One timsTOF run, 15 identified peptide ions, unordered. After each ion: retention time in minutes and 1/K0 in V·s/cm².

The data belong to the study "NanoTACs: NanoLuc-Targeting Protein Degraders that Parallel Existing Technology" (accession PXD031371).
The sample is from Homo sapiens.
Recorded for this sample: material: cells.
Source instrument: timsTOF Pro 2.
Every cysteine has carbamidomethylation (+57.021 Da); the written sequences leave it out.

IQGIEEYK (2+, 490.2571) RT 46.3 min; 1/K0 = 0.798
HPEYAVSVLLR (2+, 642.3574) RT 69.9 min; 1/K0 = 0.940
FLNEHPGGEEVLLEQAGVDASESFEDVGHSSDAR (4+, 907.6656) RT 97.9 min; 1/K0 = 1.097
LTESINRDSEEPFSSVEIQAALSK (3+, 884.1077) RT 89.8 min; 1/K0 = 0.920
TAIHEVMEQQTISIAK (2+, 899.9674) RT 66.5 min; 1/K0 = 1.095
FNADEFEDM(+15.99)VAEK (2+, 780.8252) RT 73.7 min; 1/K0 = 0.996
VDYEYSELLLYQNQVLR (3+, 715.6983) RT 101.7 min; 1/K0 = 0.947
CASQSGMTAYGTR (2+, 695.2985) RT 38.5 min; 1/K0 = 0.950
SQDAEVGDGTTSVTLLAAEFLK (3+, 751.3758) RT 109.6 min; 1/K0 = 0.973
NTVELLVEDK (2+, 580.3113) RT 65.4 min; 1/K0 = 0.868
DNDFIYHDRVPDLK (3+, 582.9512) RT 69.6 min; 1/K0 = 0.817
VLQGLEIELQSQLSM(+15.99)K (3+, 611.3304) RT 94.8 min; 1/K0 = 0.858
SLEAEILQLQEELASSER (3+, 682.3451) RT 110.3 min; 1/K0 = 0.907
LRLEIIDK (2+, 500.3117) RT 59.9 min; 1/K0 = 0.823
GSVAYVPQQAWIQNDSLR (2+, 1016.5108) RT 88.1 min; 1/K0 = 1.150